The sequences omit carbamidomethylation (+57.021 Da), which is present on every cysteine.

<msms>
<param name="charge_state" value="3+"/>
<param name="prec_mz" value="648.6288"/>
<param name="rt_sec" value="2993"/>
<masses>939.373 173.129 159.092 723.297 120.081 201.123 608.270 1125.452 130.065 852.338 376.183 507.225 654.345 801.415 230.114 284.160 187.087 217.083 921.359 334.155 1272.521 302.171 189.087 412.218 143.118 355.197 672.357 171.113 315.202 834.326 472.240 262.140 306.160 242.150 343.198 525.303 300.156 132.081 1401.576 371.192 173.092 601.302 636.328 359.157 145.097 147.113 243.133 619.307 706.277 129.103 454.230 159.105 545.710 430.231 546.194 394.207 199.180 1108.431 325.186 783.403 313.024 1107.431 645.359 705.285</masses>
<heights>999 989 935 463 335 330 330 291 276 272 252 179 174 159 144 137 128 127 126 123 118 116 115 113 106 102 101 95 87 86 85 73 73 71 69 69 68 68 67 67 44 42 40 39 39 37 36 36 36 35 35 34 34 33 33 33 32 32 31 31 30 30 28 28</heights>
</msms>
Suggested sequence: SLTAGLEFWSEDTMNDK, 99%
Elemental formula: C84H126N20O31S; Mass error: +1.4 ppm; Bonds covered: 13 of 16; Source protein: Melanoma-associated antigen E2 (MAGEE2, Q8TD90); Protein's organism: Homo sapiens; Observed mass: 1942.865 Da
Labelled peaks:
imm(F) 120.081
y1-H2O 129.103
int GL-CO 143.118
int TA-CO 145.097
y1 147.113
imm(W) 159.092
int GL 171.113
int TA 173.092
a2 173.129
int SE-CO 189.087
b2 201.123
int SE 217.083
int TAG 230.114
int AGL 242.150
int LE 243.133
y2 262.140
b3-H2O 284.160
int GLE 300.156
b3 302.171
int FW-CO 306.160
int FW 334.155
int LTAG 343.198
b4-H2O 355.197
y3-NH3 359.157
int AGLE 371.192
y3 376.183
b5-H2O 412.218
b5 430.231
y4 507.225
b6-H2O 525.303
y5 608.270
b7-H2O 654.345
b7 672.357
y6-H2O 705.285
y6-NH3 706.277
y6 723.297
b8-H2O 801.415
y7-H2O 834.326
y7 852.338
y8-H2O 921.359
y8 939.373
y9-NH3 1108.431
y9 1125.452
y10 1272.521

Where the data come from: Sample from Homo sapiens. The proteins underwent trypsin digestion. MS/MS fragmentation: HCD.